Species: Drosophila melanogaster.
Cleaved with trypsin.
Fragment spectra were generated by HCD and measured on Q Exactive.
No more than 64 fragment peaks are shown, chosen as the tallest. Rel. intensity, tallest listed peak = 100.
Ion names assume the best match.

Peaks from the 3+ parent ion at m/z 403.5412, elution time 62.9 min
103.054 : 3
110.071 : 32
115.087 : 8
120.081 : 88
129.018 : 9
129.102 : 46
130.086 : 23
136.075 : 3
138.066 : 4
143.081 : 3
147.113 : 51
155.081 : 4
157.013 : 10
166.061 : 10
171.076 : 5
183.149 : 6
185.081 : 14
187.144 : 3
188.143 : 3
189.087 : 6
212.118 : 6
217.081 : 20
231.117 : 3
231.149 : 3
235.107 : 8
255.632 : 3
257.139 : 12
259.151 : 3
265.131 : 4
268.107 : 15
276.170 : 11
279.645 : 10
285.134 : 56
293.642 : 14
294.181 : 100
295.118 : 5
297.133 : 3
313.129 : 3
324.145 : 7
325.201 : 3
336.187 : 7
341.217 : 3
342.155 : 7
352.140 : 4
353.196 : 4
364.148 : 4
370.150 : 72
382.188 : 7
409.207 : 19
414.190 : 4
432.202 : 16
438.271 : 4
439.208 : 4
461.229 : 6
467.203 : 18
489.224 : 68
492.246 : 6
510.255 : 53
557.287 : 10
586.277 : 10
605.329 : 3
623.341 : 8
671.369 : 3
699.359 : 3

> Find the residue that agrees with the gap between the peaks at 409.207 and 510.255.
The gap comes to 101.048. The residue that fits is threonine (T), residue mass 101.048.

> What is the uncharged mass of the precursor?
1207.602 Da, where the mass equals 3 times (m/z − 1.00728).

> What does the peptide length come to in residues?
10 residues long.

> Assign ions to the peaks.
- y1 +K, 147.11
- y2 +F, 294.18
- y3 +D, 409.21
- y4 +T, 510.26
- y4²⁺, 255.63
- y5 +I, 623.34
- b2 +FH, 285.13
- b3 +F, 432.20
- b4 +G, 489.22
- b5 +P, 586.28
- b5²⁺, 293.64
- b6 +I, 699.36
- y1-H2O, 129.10
- y1-NH3, 130.09
- y2-H2O, 276.17
- y4-H2O, 492.25
- y5-H2O, 605.33
- b3-H2O, 414.19
- a2, 257.14
- a4, 461.23
- a6, 671.37
- internal GP, 155.08
- internal TD-CO, 189.09
- internal TD, 217.08
- internal HFG, 342.16
- internal TDF, 364.15
- internal HFGP, 439.21
- imm. H, 110.07
- imm. F, 120.08

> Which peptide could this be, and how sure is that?
FHFGPITDFK
Conf.: firm

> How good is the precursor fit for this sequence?
We calculate m/z 403.5415, so the error is -0.7 ppm.

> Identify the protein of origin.
LD23187p (Dmel\CG6686, Q95TU2), residues 855 to 864 (other genes whose proteins hold it: 1).